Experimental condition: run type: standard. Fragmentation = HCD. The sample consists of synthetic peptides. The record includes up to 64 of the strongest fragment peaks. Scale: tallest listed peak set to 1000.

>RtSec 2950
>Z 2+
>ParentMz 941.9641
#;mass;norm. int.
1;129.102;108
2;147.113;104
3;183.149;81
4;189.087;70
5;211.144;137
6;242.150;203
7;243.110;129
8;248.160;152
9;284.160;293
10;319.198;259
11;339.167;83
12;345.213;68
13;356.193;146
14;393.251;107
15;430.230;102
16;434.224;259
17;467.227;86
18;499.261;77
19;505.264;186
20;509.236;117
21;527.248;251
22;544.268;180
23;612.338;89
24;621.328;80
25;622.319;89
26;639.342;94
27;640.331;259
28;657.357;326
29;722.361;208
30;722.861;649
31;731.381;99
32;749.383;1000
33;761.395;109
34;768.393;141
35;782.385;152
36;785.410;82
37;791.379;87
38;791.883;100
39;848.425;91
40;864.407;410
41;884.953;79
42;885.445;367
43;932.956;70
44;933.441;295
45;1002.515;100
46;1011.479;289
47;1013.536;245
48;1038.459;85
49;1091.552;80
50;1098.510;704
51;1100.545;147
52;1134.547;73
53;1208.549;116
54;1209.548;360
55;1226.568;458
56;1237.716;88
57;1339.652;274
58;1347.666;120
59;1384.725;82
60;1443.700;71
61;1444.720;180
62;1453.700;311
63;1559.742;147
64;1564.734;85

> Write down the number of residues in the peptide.
Its length is 17 residues.

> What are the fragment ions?
m/z 147.11: y1
m/z 248.16: y2
m/z 319.20: y3
m/z 434.22: y4
m/z 505.26: y5
m/z 749.38: y7
m/z 864.41: y8
m/z 1011.48: y9
m/z 1098.51: y10
m/z 1226.57: y11
m/z 1339.65: y12
m/z 1453.70: y13
m/z 791.38: y14++
m/z 189.09: b2
m/z 430.23: b4
m/z 544.27: b5
m/z 657.36: b6
m/z 785.41: b7
m/z 1134.55: b10
m/z 1564.73: b14
m/z 129.10: y1-H2O
m/z 1208.55: y11-H2O
m/z 1209.55: y11-NH3
m/z 284.16: b3-H2O
m/z 527.25: b5-NH3
m/z 639.34: b6-H2O
m/z 640.33: b6-NH3
m/z 768.39: b7-NH3
m/z 932.96: parent-H2O++
m/z 933.44: parent-NH3++
m/z 242.15: int IQ
m/z 243.11: int QN
m/z 356.19: int IQN
m/z 791.88: y14++ isotope

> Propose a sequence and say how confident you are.
- STIQNLQSFDPFADATK [99%]